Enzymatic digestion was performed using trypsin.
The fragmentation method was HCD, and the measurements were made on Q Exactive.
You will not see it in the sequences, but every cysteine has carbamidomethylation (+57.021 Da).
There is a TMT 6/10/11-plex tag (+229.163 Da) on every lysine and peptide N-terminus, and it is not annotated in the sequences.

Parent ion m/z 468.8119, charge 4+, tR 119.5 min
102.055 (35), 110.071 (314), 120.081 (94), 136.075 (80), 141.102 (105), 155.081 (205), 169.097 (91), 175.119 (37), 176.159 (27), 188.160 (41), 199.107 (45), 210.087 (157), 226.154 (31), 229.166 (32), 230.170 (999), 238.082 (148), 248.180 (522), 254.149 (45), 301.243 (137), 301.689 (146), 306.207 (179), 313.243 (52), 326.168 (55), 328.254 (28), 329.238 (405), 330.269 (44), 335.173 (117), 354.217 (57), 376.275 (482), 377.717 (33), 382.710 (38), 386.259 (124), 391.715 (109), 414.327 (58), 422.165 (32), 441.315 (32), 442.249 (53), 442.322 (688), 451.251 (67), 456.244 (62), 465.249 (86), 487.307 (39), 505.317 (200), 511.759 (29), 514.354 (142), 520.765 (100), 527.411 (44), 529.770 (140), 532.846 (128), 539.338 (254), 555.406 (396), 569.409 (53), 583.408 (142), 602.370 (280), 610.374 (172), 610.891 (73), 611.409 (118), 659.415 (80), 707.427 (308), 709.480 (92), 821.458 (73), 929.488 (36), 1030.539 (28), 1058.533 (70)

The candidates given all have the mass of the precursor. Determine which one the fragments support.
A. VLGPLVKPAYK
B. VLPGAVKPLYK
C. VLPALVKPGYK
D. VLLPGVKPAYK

(D)

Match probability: 99%
Labelled peaks:
cleaved tag: 230.170
b2: 442.322
y1: 376.275
b1: 329.238
b3: 555.406
y4: 707.427
y2: 539.338
internal-PG: 155.081
y3: 610.374
internal-GVK: 514.354
b7^2: 583.408
a1: 301.243
y5^2: 532.846
internal-PGVK: 611.409
internal-PA-CO: 141.102
b5: 709.480
internal-PA: 169.097
y8^2: 659.415
imm(Y): 136.075
y7^2: 610.891
a2: 414.327
y4^2: 354.217
internal-PGV: 254.149
a3: 527.411